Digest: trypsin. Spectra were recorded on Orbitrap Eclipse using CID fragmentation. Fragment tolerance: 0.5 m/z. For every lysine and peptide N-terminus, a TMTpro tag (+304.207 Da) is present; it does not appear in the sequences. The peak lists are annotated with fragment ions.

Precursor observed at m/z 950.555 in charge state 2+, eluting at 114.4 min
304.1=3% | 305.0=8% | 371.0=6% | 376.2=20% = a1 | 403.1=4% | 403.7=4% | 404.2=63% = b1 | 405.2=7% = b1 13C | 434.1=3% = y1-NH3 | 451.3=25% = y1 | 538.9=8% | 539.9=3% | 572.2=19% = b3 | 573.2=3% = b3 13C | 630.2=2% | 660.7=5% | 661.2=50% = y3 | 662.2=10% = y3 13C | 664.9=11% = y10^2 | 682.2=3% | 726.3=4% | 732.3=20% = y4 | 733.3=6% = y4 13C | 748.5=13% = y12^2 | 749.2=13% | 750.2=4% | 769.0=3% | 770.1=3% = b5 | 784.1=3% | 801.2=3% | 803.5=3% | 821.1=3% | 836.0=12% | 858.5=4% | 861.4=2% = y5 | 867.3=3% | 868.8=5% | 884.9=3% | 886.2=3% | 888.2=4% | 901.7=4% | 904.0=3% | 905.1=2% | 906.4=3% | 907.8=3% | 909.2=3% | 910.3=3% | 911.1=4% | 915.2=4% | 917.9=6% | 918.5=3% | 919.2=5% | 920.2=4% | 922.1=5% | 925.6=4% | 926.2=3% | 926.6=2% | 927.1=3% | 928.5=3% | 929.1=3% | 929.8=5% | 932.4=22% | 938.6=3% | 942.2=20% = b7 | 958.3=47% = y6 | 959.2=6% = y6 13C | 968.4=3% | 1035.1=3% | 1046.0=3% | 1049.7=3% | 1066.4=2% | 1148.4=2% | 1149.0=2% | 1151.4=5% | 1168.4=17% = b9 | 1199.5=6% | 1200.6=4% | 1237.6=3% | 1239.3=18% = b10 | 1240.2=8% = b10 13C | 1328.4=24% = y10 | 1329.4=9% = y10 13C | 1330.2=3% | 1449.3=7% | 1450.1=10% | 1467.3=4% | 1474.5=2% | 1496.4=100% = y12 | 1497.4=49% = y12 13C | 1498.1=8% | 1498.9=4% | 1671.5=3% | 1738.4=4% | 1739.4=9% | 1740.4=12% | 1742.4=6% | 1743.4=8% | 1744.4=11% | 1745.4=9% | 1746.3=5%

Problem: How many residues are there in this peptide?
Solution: Number of residues: 13.

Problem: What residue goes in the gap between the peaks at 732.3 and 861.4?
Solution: Spacing 129.1 -> glutamate (E), residue mass 129.0.

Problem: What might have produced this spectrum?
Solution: VPAPTGDPEAPLK - near certain, 99%